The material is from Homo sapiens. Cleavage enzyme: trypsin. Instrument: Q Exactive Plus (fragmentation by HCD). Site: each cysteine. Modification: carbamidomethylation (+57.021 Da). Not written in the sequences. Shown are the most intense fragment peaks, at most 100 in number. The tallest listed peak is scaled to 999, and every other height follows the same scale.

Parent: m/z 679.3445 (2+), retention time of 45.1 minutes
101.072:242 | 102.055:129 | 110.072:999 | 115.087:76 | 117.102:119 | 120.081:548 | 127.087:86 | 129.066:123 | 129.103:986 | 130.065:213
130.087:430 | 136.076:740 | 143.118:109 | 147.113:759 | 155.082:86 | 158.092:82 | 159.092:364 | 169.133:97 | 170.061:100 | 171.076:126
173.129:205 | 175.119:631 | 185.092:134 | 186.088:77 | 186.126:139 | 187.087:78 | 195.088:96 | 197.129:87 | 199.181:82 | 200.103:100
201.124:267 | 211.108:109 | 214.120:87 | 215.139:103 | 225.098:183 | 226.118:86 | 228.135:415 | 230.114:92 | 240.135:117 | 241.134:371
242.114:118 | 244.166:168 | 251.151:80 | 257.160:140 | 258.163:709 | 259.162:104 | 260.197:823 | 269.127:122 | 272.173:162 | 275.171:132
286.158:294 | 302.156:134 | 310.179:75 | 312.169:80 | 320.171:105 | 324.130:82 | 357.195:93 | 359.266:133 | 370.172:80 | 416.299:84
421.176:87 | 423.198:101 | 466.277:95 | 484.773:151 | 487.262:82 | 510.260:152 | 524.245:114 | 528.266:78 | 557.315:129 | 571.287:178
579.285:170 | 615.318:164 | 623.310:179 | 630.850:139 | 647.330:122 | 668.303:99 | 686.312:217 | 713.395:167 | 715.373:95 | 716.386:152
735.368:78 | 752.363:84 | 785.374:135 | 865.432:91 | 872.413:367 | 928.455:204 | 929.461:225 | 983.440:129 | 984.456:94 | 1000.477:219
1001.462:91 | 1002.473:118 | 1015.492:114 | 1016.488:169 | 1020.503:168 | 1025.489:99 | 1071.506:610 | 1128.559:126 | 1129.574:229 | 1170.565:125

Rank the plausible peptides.
ISHGEVLEW[Dioxidation]QK
Chance of being right: 0.90

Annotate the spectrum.
101.072 -> imm Q | 102.055 -> imm E | 110.072 -> imm H | 129.103 -> y1-H2O | 130.087 -> y1-NH3 | 147.113 -> y1 | 159.092 -> imm W | 173.129 -> a2 | 201.124 -> b2 | 257.160 -> y2-H2O | 275.171 -> y2 | 320.171 -> b3-H2O | 324.130 -> internal HGE | 423.198 -> internal HGEV | 524.245 -> b5 | 579.285 -> y9^2 | 623.310 -> b6 | 735.368 -> y5 | 865.432 -> b8 | 1020.503 -> y8

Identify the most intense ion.
m/z 110.072 = imm H; the immonium ion of histidine.